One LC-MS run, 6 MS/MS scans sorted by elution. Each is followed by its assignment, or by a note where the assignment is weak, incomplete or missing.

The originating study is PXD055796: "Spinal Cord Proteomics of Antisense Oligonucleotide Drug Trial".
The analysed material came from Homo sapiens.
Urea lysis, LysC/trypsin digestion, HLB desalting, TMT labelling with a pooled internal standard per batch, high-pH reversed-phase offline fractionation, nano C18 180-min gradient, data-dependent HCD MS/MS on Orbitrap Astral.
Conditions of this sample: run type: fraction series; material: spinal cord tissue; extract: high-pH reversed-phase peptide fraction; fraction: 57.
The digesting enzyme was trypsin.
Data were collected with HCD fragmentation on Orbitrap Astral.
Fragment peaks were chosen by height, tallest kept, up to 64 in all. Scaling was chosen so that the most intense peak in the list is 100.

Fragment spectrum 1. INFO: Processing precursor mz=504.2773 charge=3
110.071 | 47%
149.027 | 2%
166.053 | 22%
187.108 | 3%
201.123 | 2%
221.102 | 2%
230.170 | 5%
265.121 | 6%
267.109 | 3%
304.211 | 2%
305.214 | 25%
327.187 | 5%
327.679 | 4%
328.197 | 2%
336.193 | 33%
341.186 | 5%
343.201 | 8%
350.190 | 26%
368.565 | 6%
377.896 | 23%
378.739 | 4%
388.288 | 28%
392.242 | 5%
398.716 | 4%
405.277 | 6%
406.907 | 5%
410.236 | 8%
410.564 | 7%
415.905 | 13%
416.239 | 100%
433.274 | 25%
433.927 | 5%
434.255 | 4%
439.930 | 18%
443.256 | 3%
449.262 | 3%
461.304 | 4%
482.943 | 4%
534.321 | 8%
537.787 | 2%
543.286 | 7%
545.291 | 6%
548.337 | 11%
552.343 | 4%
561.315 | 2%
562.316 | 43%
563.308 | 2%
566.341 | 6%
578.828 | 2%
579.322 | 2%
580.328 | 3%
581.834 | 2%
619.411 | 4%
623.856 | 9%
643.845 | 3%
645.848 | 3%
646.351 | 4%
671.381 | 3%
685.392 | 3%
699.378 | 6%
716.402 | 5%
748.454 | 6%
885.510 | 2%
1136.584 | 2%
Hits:
#1 [TMTpro]-QEHK[TMTpro]DVM[Oxidation]: 0.99
Modifications: a TMTpro tag on the N-terminus, a TMTpro tag on K4 and oxidation on M7
Calculated mass: 1509.8107 Da
Cleavages seen: 6 of 6
Source protein: Glial fibrillary acidic protein (GFAP, P14136)
Protein positions: 426-432
Observed mass: 1509.810 Da
Order not fixed by the main ion series: none
Interpreted peaks:
110.071 | 47% Imm-H
149.027 | 2% ?
166.053 | 22% y1
187.108 | 3% ?
201.123 | 2% y2-CH4SO
221.102 | 2% ?
230.170 | 5% ?
265.121 | 6% y2
267.109 | 3% ?
304.211 | 2% ?
305.214 | 25% tag ion
327.187 | 5% ?
327.679 | 4% ?
328.197 | 2% ?
336.193 | 33% ?
341.186 | 5% b3-H2O++
343.201 | 8% ?
350.190 | 26% b3++
368.565 | 6% ?
377.896 | 23% ?
378.739 | 4% ?
388.288 | 28% ?
392.242 | 5% ?
398.716 | 4% ?
405.277 | 6% a1
406.907 | 5% ?
410.236 | 8% ?
410.564 | 7% ?
415.905 | 13% ?
416.239 | 100% ?
433.274 | 25% b1
433.927 | 5% ?
434.255 | 4% ?
439.930 | 18% ?
443.256 | 3% ?
449.262 | 3% ?
461.304 | 4% ?
482.943 | 4% parent-CH4SO+++
534.321 | 8% a2
537.787 | 2% ?
543.286 | 7% ?
545.291 | 6% b2-NH3
548.337 | 11% ?
552.343 | 4% ?
561.315 | 2% ?
562.316 | 43% b2
563.308 | 2% ?
566.341 | 6% b4++
578.828 | 2% ?
579.322 | 2% ?
580.328 | 3% ?
581.834 | 2% ?
619.411 | 4% ?
623.856 | 9% b5++
643.845 | 3% ?
645.848 | 3% ?
646.351 | 4% ?
671.381 | 3% a3
685.392 | 3% int(HK[TMTpro]D)
699.378 | 6% b3
716.402 | 5% ?
748.454 | 6% y4-CH4SO
885.510 | 2% y5-CH4SO
1136.584 | 2% ?

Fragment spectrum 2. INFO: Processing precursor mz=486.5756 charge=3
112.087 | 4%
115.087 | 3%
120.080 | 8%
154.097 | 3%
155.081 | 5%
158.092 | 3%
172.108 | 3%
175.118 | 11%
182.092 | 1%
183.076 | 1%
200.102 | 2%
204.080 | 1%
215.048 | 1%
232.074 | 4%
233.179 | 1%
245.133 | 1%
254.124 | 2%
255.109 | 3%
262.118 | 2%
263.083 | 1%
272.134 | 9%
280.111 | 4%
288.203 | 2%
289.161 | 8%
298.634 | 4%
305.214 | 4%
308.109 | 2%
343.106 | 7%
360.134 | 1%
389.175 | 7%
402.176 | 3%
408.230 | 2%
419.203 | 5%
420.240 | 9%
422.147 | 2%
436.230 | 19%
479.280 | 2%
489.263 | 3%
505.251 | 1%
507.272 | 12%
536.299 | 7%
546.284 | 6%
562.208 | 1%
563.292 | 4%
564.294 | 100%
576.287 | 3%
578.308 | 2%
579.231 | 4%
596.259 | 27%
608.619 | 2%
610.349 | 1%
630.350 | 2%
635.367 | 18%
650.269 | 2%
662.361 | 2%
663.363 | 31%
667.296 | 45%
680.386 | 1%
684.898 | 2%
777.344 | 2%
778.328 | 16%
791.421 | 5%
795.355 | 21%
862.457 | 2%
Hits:
#1 [TMTpro]-DSGVQAC[Carbamidomethyl]FNR: 0.99
Modifications: a TMTpro tag on the N-terminus and carbamidomethylation on C7
Calculated mass: 1456.7054 Da
Cleavages seen: 9 of 9
Source protein: Guanine nucleotide-binding protein G(i) subunit alpha-1 (GNAI1, P63096)
Protein positions: 133-142
Observed mass: 1456.705 Da
Order not fixed by the main ion series: none
Interpreted peaks:
112.087 | 4% Imm-R-NH3
115.087 | 3% ?
120.080 | 8% Imm-F
154.097 | 3% ?
155.081 | 5% ?
158.092 | 3% y1-NH3
172.108 | 3% int(QA-CO)
175.118 | 11% y1
182.092 | 1% ?
183.076 | 1% ?
200.102 | 2% int(QA)
204.080 | 1% int(AC[Carbamidomethyl]-CO)
215.048 | 1% ?
232.074 | 4% int(AC[Carbamidomethyl])
233.179 | 1% ?
245.133 | 1% ?
254.124 | 2% ?
255.109 | 3% ?
262.118 | 2% int(FN)
263.083 | 1% ?
272.134 | 9% y2-NH3
280.111 | 4% ?
288.203 | 2% ?
289.161 | 8% y2
298.634 | 4% y4++
305.214 | 4% tag ion
308.109 | 2% ?
343.106 | 7% ?
360.134 | 1% int(QAC[Carbamidomethyl])
389.175 | 7% ?
402.176 | 3% ?
408.230 | 2% ?
419.203 | 5% y3-NH3
420.240 | 9% b1
422.147 | 2% int(C[Carbamidomethyl]FN)
436.230 | 19% y3
479.280 | 2% a2
489.263 | 3% b2-H2O
505.251 | 1% ?
507.272 | 12% b2
536.299 | 7% a3
546.284 | 6% b3-H2O
562.208 | 1% ?
563.292 | 4% ?
564.294 | 100% b3
576.287 | 3% ?
578.308 | 2% ?
579.231 | 4% y4-NH3
596.259 | 27% y4
608.619 | 2% ?
610.349 | 1% ?
630.350 | 2% ?
635.367 | 18% a4
650.269 | 2% y5-NH3
662.361 | 2% ?
663.363 | 31% b4
667.296 | 45% y5
680.386 | 1% ?
684.898 | 2% ?
777.344 | 2% ?
778.328 | 16% y6-NH3
791.421 | 5% b5
795.355 | 21% y6
862.457 | 2% b6

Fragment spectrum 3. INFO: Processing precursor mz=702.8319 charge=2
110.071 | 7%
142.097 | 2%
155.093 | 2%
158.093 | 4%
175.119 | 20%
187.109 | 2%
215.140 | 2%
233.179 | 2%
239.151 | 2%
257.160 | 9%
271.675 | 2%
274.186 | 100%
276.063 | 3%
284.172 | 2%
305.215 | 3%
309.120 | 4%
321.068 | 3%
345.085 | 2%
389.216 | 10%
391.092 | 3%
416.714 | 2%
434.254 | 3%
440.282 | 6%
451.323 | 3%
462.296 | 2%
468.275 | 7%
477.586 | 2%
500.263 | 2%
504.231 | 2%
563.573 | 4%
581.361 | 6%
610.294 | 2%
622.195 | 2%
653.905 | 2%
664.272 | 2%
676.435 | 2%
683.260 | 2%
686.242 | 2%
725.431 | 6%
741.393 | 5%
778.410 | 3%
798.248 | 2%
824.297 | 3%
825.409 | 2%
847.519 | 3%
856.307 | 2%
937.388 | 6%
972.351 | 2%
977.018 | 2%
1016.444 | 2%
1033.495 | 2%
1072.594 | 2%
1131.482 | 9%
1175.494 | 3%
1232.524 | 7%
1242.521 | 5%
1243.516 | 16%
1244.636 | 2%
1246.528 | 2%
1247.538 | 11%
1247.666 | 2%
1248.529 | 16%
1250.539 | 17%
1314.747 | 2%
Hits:
#1 [TMTpro]-YLC[Carbamidomethyl]C[Carbamidomethyl]DDVR: 0.99
Modifications: a TMTpro tag on the N-terminus, carbamidomethylation on C3 and carbamidomethylation on C4
Calculated mass: 1403.6498 Da
Cleavages seen: 6 of 7
Source protein: Ras-associated and pleckstrin homology domains-containing protein 1 (RAPH1, Q70E73)
Protein positions: 484-491
Observed mass: 1403.649 Da
Order not fixed by the main ion series: C4-D5
Interpreted peaks:
110.071 | 7% ?
142.097 | 2% ?
155.093 | 2% ?
158.093 | 4% y1-NH3
175.119 | 20% y1
187.109 | 2% ?
215.140 | 2% ?
233.179 | 2% ?
239.151 | 2% ?
257.160 | 9% y2-NH3
271.675 | 2% ?
274.186 | 100% y2
276.063 | 3% int(C[Carbamidomethyl]D)
284.172 | 2% ?
305.215 | 3% tag ion
309.120 | 4% ?
321.068 | 3% int(C[Carbamidomethyl]C[Carbamidomethyl])
345.085 | 2% ?
389.216 | 10% y3
391.092 | 3% int(C[Carbamidomethyl]DD)
416.714 | 2% ?
434.254 | 3% ?
440.282 | 6% a1
451.323 | 3% ?
462.296 | 2% ?
468.275 | 7% b1
477.586 | 2% ?
500.263 | 2% ?
504.231 | 2% ?
563.573 | 4% ?
581.361 | 6% b2
610.294 | 2% ?
622.195 | 2% ?
653.905 | 2% ?
664.272 | 2% y5
676.435 | 2% ?
683.260 | 2% ?
686.242 | 2% ?
725.431 | 6% ?
741.393 | 5% b3
778.410 | 3% ?
798.248 | 2% ?
824.297 | 3% y6
825.409 | 2% ?
847.519 | 3% ?
856.307 | 2% ?
937.388 | 6% y7
972.351 | 2% ?
977.018 | 2% ?
1016.444 | 2% b5
1033.495 | 2% ?
1072.594 | 2% ?
1131.482 | 9% b6
1175.494 | 3% ?
1232.524 | 7% ?
1242.521 | 5% ?
1243.516 | 16% ?
1244.636 | 2% ?
1246.528 | 2% ?
1247.538 | 11% ?
1247.666 | 2% ?
1248.529 | 16% ?
1250.539 | 17% ?
1314.747 | 2% ?

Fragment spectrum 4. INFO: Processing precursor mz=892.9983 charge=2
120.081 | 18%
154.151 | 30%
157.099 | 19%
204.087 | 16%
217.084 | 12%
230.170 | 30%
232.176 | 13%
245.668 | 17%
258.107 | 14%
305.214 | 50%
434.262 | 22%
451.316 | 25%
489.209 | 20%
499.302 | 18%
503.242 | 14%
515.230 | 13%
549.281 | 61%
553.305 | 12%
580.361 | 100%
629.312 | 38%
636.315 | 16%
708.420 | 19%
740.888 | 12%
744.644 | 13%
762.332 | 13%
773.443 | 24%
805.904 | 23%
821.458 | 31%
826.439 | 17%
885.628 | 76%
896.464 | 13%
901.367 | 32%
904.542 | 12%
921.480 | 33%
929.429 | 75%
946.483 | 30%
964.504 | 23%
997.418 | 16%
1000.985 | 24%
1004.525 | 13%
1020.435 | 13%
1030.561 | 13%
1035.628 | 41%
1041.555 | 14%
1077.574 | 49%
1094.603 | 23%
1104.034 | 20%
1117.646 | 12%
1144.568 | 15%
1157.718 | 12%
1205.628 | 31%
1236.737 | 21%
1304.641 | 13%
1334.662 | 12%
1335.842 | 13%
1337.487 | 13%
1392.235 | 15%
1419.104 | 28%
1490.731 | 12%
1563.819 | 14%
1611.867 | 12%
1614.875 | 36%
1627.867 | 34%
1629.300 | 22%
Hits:
#1 [TMTpro]-EDSNLTLQEK[TMTpro]: 0.99
Modifications: a TMTpro tag on the N-terminus and a TMTpro tag on K10
Calculated mass: 1783.9813 Da
Cleavages seen: 8 of 9
Source protein: Ras GTPase-activating-like protein IQGAP1 (IQGAP1, P46940)
Protein positions: 1446-1455
Observed mass: 1783.982 Da
Order not fixed by the main ion series: L5-T6
Interpreted peaks:
120.081 | 18% ?
154.151 | 30% ?
157.099 | 19% ?
204.087 | 16% ?
217.084 | 12% ?
230.170 | 30% ?
232.176 | 13% ?
245.668 | 17% ?
258.107 | 14% ?
305.214 | 50% tag ion
434.262 | 22% b1
451.316 | 25% y1
489.209 | 20% ?
499.302 | 18% ?
503.242 | 14% ?
515.230 | 13% ?
549.281 | 61% b2
553.305 | 12% ?
580.361 | 100% y2
629.312 | 38% ?
636.315 | 16% b3
708.420 | 19% y3
740.888 | 12% ?
744.644 | 13% ?
762.332 | 13% ?
773.443 | 24% ?
805.904 | 23% ?
821.458 | 31% ?
826.439 | 17% ?
885.628 | 76% ?
896.464 | 13% ?
901.367 | 32% ?
904.542 | 12% y5-H2O
921.480 | 33% ?
929.429 | 75% ?
946.483 | 30% b6-H2O
964.504 | 23% b6
997.418 | 16% ?
1000.985 | 24% ?
1004.525 | 13% ?
1020.435 | 13% ?
1030.561 | 13% ?
1035.628 | 41% y6
1041.555 | 14% ?
1077.574 | 49% b7
1094.603 | 23% ?
1104.034 | 20% ?
1117.646 | 12% ?
1144.568 | 15% ?
1157.718 | 12% ?
1205.628 | 31% b8
1236.737 | 21% ?
1304.641 | 13% ?
1334.662 | 12% b9
1335.842 | 13% ?
1337.487 | 13% ?
1392.235 | 15% ?
1419.104 | 28% ?
1490.731 | 12% ?
1563.819 | 14% ?
1611.867 | 12% ?
1614.875 | 36% ?
1627.867 | 34% ?
1629.300 | 22% ?

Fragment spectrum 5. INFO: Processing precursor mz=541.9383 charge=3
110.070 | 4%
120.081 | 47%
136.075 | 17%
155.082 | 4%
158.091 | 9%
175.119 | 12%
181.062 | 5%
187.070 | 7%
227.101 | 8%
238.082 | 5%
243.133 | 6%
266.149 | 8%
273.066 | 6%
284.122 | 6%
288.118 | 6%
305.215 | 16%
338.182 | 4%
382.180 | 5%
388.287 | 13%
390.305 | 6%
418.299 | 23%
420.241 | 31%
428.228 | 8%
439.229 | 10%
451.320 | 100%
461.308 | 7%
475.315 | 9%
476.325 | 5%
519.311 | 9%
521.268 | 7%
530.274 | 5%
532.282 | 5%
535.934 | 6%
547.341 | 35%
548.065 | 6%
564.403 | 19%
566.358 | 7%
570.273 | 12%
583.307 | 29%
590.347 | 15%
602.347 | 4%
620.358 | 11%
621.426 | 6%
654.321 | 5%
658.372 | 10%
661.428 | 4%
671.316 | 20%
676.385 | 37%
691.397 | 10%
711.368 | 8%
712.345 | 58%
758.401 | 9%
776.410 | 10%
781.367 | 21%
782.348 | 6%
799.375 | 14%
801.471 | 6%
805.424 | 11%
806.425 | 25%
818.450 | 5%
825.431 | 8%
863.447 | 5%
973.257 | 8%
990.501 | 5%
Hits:
#1 [TMTpro]-DYELQTMTYR: 0.99
Modifications: a TMTpro tag on the N-terminus
Calculated mass: 1622.7935 Da
Cleavages seen: 9 of 9
Source protein: Dystonin (DST, Q03001)
Protein positions: 1364-1373
Observed mass: 1622.793 Da
Order not fixed by the main ion series: none
Interpreted peaks:
110.070 | 4% ?
120.081 | 47% ?
136.075 | 17% Imm-Y
155.082 | 4% ?
158.091 | 9% y1-NH3
175.119 | 12% y1
181.062 | 5% ?
187.070 | 7% ?
227.101 | 8% ?
238.082 | 5% ?
243.133 | 6% ?
266.149 | 8% ?
273.066 | 6% ?
284.122 | 6% ?
288.118 | 6% ?
305.215 | 16% tag ion
338.182 | 4% y2
382.180 | 5% ?
388.287 | 13% ?
390.305 | 6% ?
418.299 | 23% ?
420.241 | 31% b1
428.228 | 8% ?
439.229 | 10% y3
451.320 | 100% ?
461.308 | 7% ?
475.315 | 9% ?
476.325 | 5% ?
519.311 | 9% ?
521.268 | 7% ?
530.274 | 5% ?
532.282 | 5% ?
535.934 | 6% parent-H2O+++
547.341 | 35% ?
548.065 | 6% ?
564.403 | 19% ?
566.358 | 7% ?
570.273 | 12% y4
583.307 | 29% b2
590.347 | 15% ?
602.347 | 4% ?
620.358 | 11% ?
621.426 | 6% ?
654.321 | 5% ?
658.372 | 10% ?
661.428 | 4% ?
671.316 | 20% y5
676.385 | 37% ?
691.397 | 10% ?
711.368 | 8% ?
712.345 | 58% b3
758.401 | 9% ?
776.410 | 10% ?
781.367 | 21% y6-H2O
782.348 | 6% y6-NH3
799.375 | 14% y6
801.471 | 6% ?
805.424 | 11% ?
806.425 | 25% ?
818.450 | 5% ?
825.431 | 8% b4
863.447 | 5% ?
973.257 | 8% ?
990.501 | 5% ?

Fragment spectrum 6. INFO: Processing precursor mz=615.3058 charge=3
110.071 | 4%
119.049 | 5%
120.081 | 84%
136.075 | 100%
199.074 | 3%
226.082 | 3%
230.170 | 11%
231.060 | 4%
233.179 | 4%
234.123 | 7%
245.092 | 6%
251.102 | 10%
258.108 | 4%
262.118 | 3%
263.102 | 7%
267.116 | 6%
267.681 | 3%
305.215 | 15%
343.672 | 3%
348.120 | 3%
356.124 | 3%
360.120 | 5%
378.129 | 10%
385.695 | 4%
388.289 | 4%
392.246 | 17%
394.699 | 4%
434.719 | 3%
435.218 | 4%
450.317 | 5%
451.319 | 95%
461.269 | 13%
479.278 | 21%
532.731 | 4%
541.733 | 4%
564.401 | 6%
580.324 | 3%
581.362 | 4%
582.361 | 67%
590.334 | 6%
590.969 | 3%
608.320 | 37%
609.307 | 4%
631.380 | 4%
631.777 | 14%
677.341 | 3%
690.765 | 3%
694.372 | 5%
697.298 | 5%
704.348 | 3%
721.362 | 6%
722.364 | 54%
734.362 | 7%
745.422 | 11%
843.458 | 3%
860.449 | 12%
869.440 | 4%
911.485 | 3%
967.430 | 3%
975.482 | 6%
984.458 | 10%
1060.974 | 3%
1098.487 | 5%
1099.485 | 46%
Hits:
#1 [TMTpro]-GTDSGDFDTLENLR: 0.40
#2 [TMTpro]-GTDSGFDDTLENLR: 0.20
Two adjacent residues could be the other way round.
Observed mass: 1842.896 Da
Interpreted peaks, assuming the first:
110.071 | 4% ?
119.049 | 5% ?
120.081 | 84% Imm-F
136.075 | 100% ?
199.074 | 3% ?
226.082 | 3% ?
230.170 | 11% ?
231.060 | 4% ?
233.179 | 4% ?
234.123 | 7% ?
245.092 | 6% ?
251.102 | 10% ?
258.108 | 4% ?
262.118 | 3% ?
263.102 | 7% ?
267.116 | 6% ?
267.681 | 3% ?
305.215 | 15% tag ion
343.672 | 3% ?
348.120 | 3% ?
356.124 | 3% ?
360.120 | 5% ?
378.129 | 10% int(DFD)
385.695 | 4% ?
388.289 | 4% ?
392.246 | 17% ?
394.699 | 4% ?
434.719 | 3% ?
435.218 | 4% ?
450.317 | 5% ?
451.319 | 95% ?
461.269 | 13% ?
479.278 | 21% ?
532.731 | 4% ?
541.733 | 4% ?
564.401 | 6% ?
580.324 | 3% ?
581.362 | 4% ?
582.361 | 67% ?
590.334 | 6% ?
590.969 | 3% ?
608.320 | 37% ?
609.307 | 4% parent-H2O+++
631.380 | 4% ?
631.777 | 14% ?
677.341 | 3% ?
690.765 | 3% ?
694.372 | 5% a5
697.298 | 5% ?
704.348 | 3% b5-H2O
721.362 | 6% ?
722.364 | 54% b5
734.362 | 7% ?
745.422 | 11% y6
843.458 | 3% ?
860.449 | 12% y7
869.440 | 4% ?
911.485 | 3% ?
967.430 | 3% ?
975.482 | 6% ?
984.458 | 10% b7
1060.974 | 3% ?
1098.487 | 5% ?
1099.485 | 46% b8